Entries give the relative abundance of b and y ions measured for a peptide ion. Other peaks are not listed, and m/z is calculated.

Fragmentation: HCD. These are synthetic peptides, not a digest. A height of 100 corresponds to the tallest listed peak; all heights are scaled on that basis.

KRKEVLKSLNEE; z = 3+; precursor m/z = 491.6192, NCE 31
(148.060,76) "y1"
(271.674,6) "b4 2+"
(277.103,8) "y2"
(321.208,18) "b5 2+"
(377.750,20) "b6 2+"
(441.798,12) "b7 2+"
(541.856,50) "b9 2+"
(598.877,79) "b10 2+"
(641.409,12) "b5"
(663.399,100) "b11 2+"
(719.357,9) "y6"
(754.493,20) "b6"
(832.441,8) "y7"

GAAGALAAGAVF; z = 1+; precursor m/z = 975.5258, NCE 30
(166.086,5) "y1"
(200.103,25) "b3"
(257.124,18) "b4"
(265.155,11) "y2"
(328.162,65) "b5"
(441.246,60) "b6"
(512.283,100) "b7"
(583.320,39) "b8"
(640.341,57) "b9"
(711.378,38) "b10"
(810.447,14) "b11"

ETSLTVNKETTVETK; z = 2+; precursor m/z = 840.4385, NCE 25
(147.113,24) "y1"
(231.098,10) "b2"
(248.160,100) "y2"
(318.130,24) "b3"
(377.203,48) "y3"
(431.214,10) "b4"
(476.271,5) "y4"
(532.261,14) "b5"
(577.319,19) "y5"
(625.335,33) "y11 2+"
(678.367,29) "y6"
(681.877,33) "y12 2+"
(716.862,5) "b13 2+"
(725.393,76) "y13 2+"
(775.917,43) "y14 2+"
(807.409,33) "y7"
(935.504,24) "y8"
(1002.510,14) "b9"
(1049.547,95) "y9"
(1103.558,19) "b10"
(1148.616,67) "y10"
(1204.606,5) "b11"
(1249.663,86) "y11"
(1303.674,14) "b12"
(1432.717,48) "b13"
(1449.780,19) "y13"
(1533.764,10) "b14"

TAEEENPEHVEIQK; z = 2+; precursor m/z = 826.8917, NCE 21
(147.113,25) "y1"
(173.092,13) "b2"
(275.171,35) "y2"
(302.135,17) "b3"
(388.255,31) "y3"
(431.177,19) "b4"
(517.298,38) "y4"
(547.285,5) "y9 2+"
(560.220,30) "b5"
(611.807,11) "y10 2+"
(616.366,16) "y5"
(674.263,40) "b6"
(676.328,38) "y11 2+"
(689.810,6) "b12 2+"
(740.849,63) "y12 2+"
(753.425,21) "y6"
(753.839,20) "b13 2+"
(776.368,9) "y13 2+"
(900.358,9) "b8"
(979.521,100) "y8"
(1037.417,21) "b9"
(1093.564,48) "y9"
(1136.485,21) "b10"
(1222.606,23) "y10"
(1265.528,23) "b11"
(1351.649,7) "y11"
(1378.612,46) "b12"
(1480.691,6) "y12"
(1506.671,28) "b13"

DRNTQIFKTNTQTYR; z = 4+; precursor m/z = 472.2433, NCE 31
(175.119,35) "y1"
(220.119,3) "y3 2+"
(284.148,1) "y4 2+"
(308.146,13) "b5 2+"
(334.672,3) "y5 2+"
(338.182,27) "y2"
(364.688,2) "b6 2+"
(386.178,28) "b3"
(439.230,100) "y3"
(440.562,1) "b11 3+"
(487.226,31) "b4"
(506.265,24) "y8 2+"
(552.793,4) "b9 2+"
(567.289,22) "y4"
(571.285,22) "b14 3+"
(579.799,33) "y9 2+"
(609.815,12) "b10 2+"
(615.284,48) "b5"
(636.341,17) "y10 2+"
(660.339,6) "b11 2+"
(668.336,5) "y5"
(700.370,6) "y11 2+"
(728.369,10) "b6"
(782.379,8) "y6"
(875.437,8) "b7"
(883.427,25) "y7"
(1003.532,2) "b8"
(1011.522,5) "y8"
(1158.590,1) "y9"

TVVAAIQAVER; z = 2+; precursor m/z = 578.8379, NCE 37
(175.119,30) "y1"
(201.123,80) "b2"
(300.192,17) "b3"
(304.162,5) "y2"
(371.229,5) "b4"
(403.230,6) "y3"
(442.266,3) "b5"
(474.267,19) "y4"
(555.350,2) "b6"
(602.326,38) "y5"
(715.410,39) "y6"
(786.447,63) "y7"
(857.484,96) "y8"
(956.552,100) "y9"

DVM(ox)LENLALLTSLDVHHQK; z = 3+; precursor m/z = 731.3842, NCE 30
(147.113,13) "y1"
(215.103,63) "b2"
(275.171,13) "y2"
(362.138,100) "b3"
(412.230,31) "y3"
(482.254,4) "y8 2+"
(532.778,22) "y9 2+"
(549.289,31) "y4"
(589.320,22) "y10 2+"
(645.862,16) "y11 2+"
(648.358,29) "y5"
(681.380,26) "y12 2+"
(737.922,19) "y13 2+"
(763.385,40) "y6"
(794.944,31) "y14 2+"
(831.392,7) "b7"
(859.465,53) "y15 2+"
(876.469,26) "y7"
(902.429,6) "b8"
(916.007,54) "y16 2+"
(963.501,34) "y8"
(989.525,28) "y17 2+"
(1064.548,84) "y9"
(1177.632,53) "y10"
(1290.716,28) "y11"
(1361.754,21) "y12"

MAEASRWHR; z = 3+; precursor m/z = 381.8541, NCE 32
(175.119,59) "y1"
(203.085,6) "b2"
(312.178,10) "y2"
(327.683,1) "y4 2+"
(371.199,4) "y5 2+"
(406.717,30) "y6 2+"
(471.239,41) "y7 2+"
(498.257,24) "y3"
(506.757,100) "y8 2+"
(812.427,1) "y6"

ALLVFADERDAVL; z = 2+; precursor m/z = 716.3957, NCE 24
(132.102,11) "y1"
(185.128,30) "b2"
(231.170,15) "y2"
(298.213,76) "b3"
(397.281,39) "b4"
(518.259,2) "y9 2+"
(544.349,13) "b5"
(565.796,28) "b10 2+"
(567.793,3) "y10 2+"
(573.336,5) "y5"
(601.314,42) "b11 2+"
(624.335,4) "y11 2+"
(650.848,18) "b12 2+"
(702.378,11) "y6"
(730.413,3) "b7"
(817.405,21) "y7"
(888.442,38) "y8"
(1035.510,100) "y9"
(1130.584,6) "b10"
(1134.579,33) "y10"
(1201.621,57) "b11"
(1247.663,13) "y11"
(1300.690,10) "b12"

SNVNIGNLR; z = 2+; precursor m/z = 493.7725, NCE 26
(175.119,6) "y1"
(202.082,84) "b2"
(288.203,3) "y2"
(301.151,23) "b3"
(402.246,5) "y3"
(415.194,12) "b4"
(459.267,86) "y4"
(528.278,12) "b5"
(572.352,45) "y5"
(686.394,100) "y6"
(785.463,45) "y7"

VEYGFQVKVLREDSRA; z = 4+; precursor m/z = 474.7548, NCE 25
(229.118,17) "b2"
(333.188,4) "y3"
(473.259,2) "y8 2+"
(483.272,5) "y12 3+"
(483.601,4) "b12 3+"
(502.279,20) "y13 3+"
(537.307,4) "y9 2+"
(550.954,3) "b14 3+"
(556.634,100) "y14 3+"
(586.841,5) "y10 2+"
(599.648,22) "y15 3+"
(650.870,4) "y11 2+"
(724.404,2) "y12 2+"
(724.898,1) "b12 2+"
(752.915,5) "y13 2+"